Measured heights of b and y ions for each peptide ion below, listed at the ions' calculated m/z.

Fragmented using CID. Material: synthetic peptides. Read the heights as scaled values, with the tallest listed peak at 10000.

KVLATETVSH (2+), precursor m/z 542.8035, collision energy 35
156.077: 700 y(1)
228.171: 800 b(2)
243.109: 1700 y(2)
341.255: 900 b(3)
342.177: 500 y(3)
372.680: 100 y(7)^2
412.292: 1300 b(4)
421.753: 100 b(8)^2
443.225: 1200 y(4)
465.269: 200 b(9)^2
478.756: 200 y(9)^2
513.340: 600 b(5)
572.267: 1200 y(5)
642.382: 800 b(6)
673.315: 3501 y(6)
743.430: 500 b(7)
744.352: 4399 y(7)
842.498: 2200 b(8)
857.436: 10000 y(8)
929.530: 3401 b(9)
956.505: 5200 y(9)

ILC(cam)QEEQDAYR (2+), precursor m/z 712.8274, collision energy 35
227.175: 200 b(2)
338.182: 800 y(2)
387.206: 700 b(3)
409.219: 800 y(3)
515.265: 300 b(4)
524.246: 1100 y(4)
599.743: 10000 y(9)^2
644.307: 700 b(5)
652.305: 1200 y(5)
656.285: 700 y(10)^2
773.350: 400 b(6)
781.348: 1801 y(6)
901.408: 500 b(7)
910.390: 1899 y(7)
1016.435: 500 b(8)
1038.449: 1700 y(8)
1087.472: 500 b(9)
1198.479: 1700 y(9)
1250.536: 600 b(10)

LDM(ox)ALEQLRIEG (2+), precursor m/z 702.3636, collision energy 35
229.118: 930 b(2)
318.166: 930 y(3)
358.208: 581 y(6)^2
376.154: 116 b(3)
422.730: 349 y(7)^2
447.191: 1395 b(4)
474.267: 7559 y(4)
514.790: 1511 y(9)^2
543.784: 6279 b(9)^2
560.275: 1744 b(5)
587.351: 7095 y(5)
588.308: 5464 y(10)^2
600.326: 4651 b(10)^2
645.822: 8140 y(11)^2
664.848: 10000 b(11)^2
689.317: 1395 b(6)
715.410: 1744 y(6)
817.376: 1744 b(7)
844.452: 3838 y(7)
930.460: 4768 b(8)
957.536: 2209 y(8)
1028.573: 698 y(9)
1086.561: 5000 b(9)
1175.609: 581 y(10)
1199.645: 2094 b(10)

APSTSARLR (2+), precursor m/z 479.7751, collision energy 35
169.097: 753 b(2)
175.119: 3010 y(1)
256.129: 430 b(3)
288.203: 968 y(2)
301.690: 323 y(5)^2
336.177: 107 b(7)^2
352.214: 1183 y(6)^2
357.177: 3010 b(4)
392.719: 1720 b(8)^2
395.730: 3655 y(7)^2
444.304: 10000 y(3)
515.341: 645 y(4)
602.373: 1075 y(5)
671.347: 1827 b(7)
703.421: 860 y(6)
784.431: 2366 b(8)
790.453: 1183 y(7)

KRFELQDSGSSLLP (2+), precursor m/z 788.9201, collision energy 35
561.314: 100 b(4)
618.304: 100 b(11)^2
660.356: 300 y(7)
674.398: 1400 b(5)
724.873: 300 y(13)^2
731.388: 10000 b(13)^2
802.457: 300 b(6)
917.484: 700 b(7)
1004.516: 100 b(8)
1348.686: 200 b(12)

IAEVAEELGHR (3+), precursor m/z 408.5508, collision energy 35
185.128: 1000 b(2)
241.645: 100 y(4)^2
306.167: 100 y(5)^2
312.178: 100 y(2)
314.171: 200 b(3)
369.199: 500 y(3)
370.688: 200 y(6)^2
455.741: 1500 y(8)^2
482.283: 200 y(4)
520.262: 10000 y(9)^2
555.781: 7798 y(10)^2
611.326: 200 y(5)
742.362: 200 b(7)
811.406: 100 y(7)

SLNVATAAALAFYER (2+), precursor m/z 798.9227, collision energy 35
304.162: 600 y(2)
315.166: 400 b(3)
414.235: 700 b(4)
467.225: 4099 y(3)
485.272: 700 b(5)
586.320: 500 b(6)
614.293: 10000 y(4)
657.357: 1100 b(7)
685.330: 8398 y(5)
698.865: 100 y(13)^2
728.394: 1400 b(8)
869.452: 5200 y(7)
912.515: 3999 b(10)
940.489: 5400 y(8)
983.552: 5698 b(11)
1011.526: 2200 y(9)
1112.573: 3601 y(10)
1130.620: 2300 b(12)
1183.611: 2600 y(11)
1282.679: 200 y(12)
1293.684: 700 b(13)
1396.722: 100 y(13)
1422.726: 400 b(14)

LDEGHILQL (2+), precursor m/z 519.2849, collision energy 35
229.118: 900 b(2)
260.160: 800 y(2)
340.708: 100 y(6)^2
358.161: 200 b(3)
373.245: 300 y(3)
389.708: 400 b(7)^2
405.229: 200 y(7)^2
453.738: 10000 b(8)^2
462.743: 600 y(8)^2
486.329: 200 y(4)
552.241: 300 b(5)
665.325: 700 b(6)
680.409: 400 y(6)
778.409: 2700 b(7)
809.452: 800 y(7)
906.468: 2100 b(8)
924.479: 300 y(8)

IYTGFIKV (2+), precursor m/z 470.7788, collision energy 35
246.181: 833 y(2)
277.155: 3889 b(2)
359.265: 278 y(3)
378.202: 833 b(3)
412.239: 3057 b(7)^2
563.355: 1111 y(5)
582.292: 555 b(5)
664.403: 10000 y(6)
695.376: 2222 b(6)
823.471: 1666 b(7)
827.466: 555 y(7)

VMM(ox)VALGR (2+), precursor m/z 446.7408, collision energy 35
175.119: 300 y(1)
231.116: 1700 b(2)
232.140: 1899 y(2)
258.169: 300 y(5)^2
331.686: 3301 y(6)^2
345.224: 2100 y(3)
378.152: 2200 b(3)
397.207: 3501 y(7)^2
416.262: 3999 y(4)
477.220: 1300 b(4)
515.330: 4800 y(5)
548.257: 1400 b(5)
661.341: 1400 b(6)
662.365: 10000 y(6)
718.363: 200 b(7)
793.406: 400 y(7)

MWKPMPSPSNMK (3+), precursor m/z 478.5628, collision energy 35
147.113: 200 y(1)
240.118: 200 y(4)^2
278.153: 400 y(2)
288.644: 1400 y(5)^2
318.127: 1600 b(2)
332.160: 200 y(6)^2
337.661: 200 b(5)^2
380.687: 3000 y(7)^2
386.188: 400 b(6)^2
392.196: 600 y(3)
429.704: 3799 b(7)^2
446.222: 500 b(3)
494.733: 400 y(9)^2
543.275: 300 b(4)
558.781: 5200 y(10)^2
576.281: 4800 y(5)
578.768: 500 b(10)^2
644.288: 400 b(11)^2
651.820: 10000 y(11)^2
663.313: 900 y(6)
674.315: 2200 b(5)
760.366: 1300 y(7)
771.368: 100 b(6)
858.400: 400 b(7)
988.459: 900 y(9)